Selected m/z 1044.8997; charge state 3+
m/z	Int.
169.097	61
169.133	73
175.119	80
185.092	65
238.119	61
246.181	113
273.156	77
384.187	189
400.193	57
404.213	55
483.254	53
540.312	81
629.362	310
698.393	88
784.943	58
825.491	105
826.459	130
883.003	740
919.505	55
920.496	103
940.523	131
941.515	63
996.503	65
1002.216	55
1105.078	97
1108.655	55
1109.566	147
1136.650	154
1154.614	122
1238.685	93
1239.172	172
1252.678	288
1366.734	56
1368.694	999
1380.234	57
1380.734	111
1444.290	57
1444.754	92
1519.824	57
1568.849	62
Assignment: EGGRLPMTIVGAADPVPVRYEVPVPSAQVK, 0.90
Formula: C140H230N38O41S | Calculated monoisotopic mass: 3131.6801 Da | Mass error: -0.9 ppm | Backbone bonds with an ion: 9 of 29 | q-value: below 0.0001 | Taxon: Ruegeria pomeroyi | Observed mass: 3131.677 Da
Peak annotations: 185.092 (internal-PS) | 246.181 (y2+) | 384.187 (internal-PSAQ) | 400.193 (b4+) | 483.254 (internal-PSAQV) | 629.362 (y6+) | 784.943 (y14++) | 825.491 (y8+) | 883.003 (y16++) | 940.523 (y17++) | 1105.078 (b21++) | 1154.614 (b22++) | 1252.678 (b24++) | 1368.694 (b14+) | 1380.234 (b27++) | 1380.734 (b27++ M+1)

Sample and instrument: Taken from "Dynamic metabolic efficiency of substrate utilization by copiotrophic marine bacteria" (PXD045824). Species listed for the study: Alteromonas macleodii and Ruegeria pomeroyi DSS-3. Experimental condition: strain: DSS-3; material: cells; medium: glucose + acetate. The digestion used trypsin. The instrument was Orbitrap Fusion.